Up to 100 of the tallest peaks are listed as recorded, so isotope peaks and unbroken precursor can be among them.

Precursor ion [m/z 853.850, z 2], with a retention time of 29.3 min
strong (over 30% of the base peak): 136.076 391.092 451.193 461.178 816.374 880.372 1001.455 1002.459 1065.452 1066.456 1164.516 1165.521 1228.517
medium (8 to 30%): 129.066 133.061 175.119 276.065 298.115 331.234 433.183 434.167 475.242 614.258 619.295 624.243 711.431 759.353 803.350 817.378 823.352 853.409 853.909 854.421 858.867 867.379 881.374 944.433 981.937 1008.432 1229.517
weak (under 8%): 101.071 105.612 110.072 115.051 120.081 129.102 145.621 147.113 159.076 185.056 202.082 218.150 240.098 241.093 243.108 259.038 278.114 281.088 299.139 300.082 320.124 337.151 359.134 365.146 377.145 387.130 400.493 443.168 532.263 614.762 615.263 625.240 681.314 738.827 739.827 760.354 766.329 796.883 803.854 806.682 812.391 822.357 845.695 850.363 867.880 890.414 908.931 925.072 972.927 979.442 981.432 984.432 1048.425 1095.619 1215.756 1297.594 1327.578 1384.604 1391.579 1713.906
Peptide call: GGSGGYYGQGGM[+15.9949]SGGGWR
Assignment confidence: 0.99
PTMs: oxidation on M12
Elemental formula: C71H99N23O25S
Calculated mass: 1705.6903 Da
Matched intensity: 66%
Backbone bonds with an ion: 13 of 17
Neutral mass: 1705.685 Da
Order taken from the database: G15-W17
Annotated peaks: 1001.455 (y11-CH4SO); 1065.452 (y11); 816.374 (y9-CH4SO); 1228.517 (y12); 880.372 (y9); 1164.516 (y12-CH4SO); 1066.456 (y11 iso1); 461.178 (b6-H2O); 136.076 (imm Y); 1002.459 (y11-CH4SO iso1); 1165.521 (y12-CH4SO iso1); 619.295 (y6); 1008.432 (y10); 175.119 (y1); 624.243 (b7-H2O); 944.433 (y10-CH4SO); 1229.517 (y12 iso1); 823.352 (y8); 817.378 (y9-CH4SO iso1); 759.353 (y8-CH4SO); 298.115 (b5-H2O); 475.242 (y4); 881.374 (y9 iso1); 1048.425 (y11-NH3); 766.329 (y7); 278.114 (internal GGY); 532.263 (y5); 101.071 (imm Q); 760.354 (y8-CH4SO iso1); 1327.578 (y13-CH4SO); 365.146 (internal SGGY); 202.082 (b3); 1384.604 (y14-CH4SO); 1391.579 (y13); 243.108 (internal GQG); 115.051 (b2); 241.093 (b4-H2O)

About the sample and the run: The sample originates from Homo sapiens. The sample: strain: HEK293; material: cells; fraction: 08. Fragmented using HCD.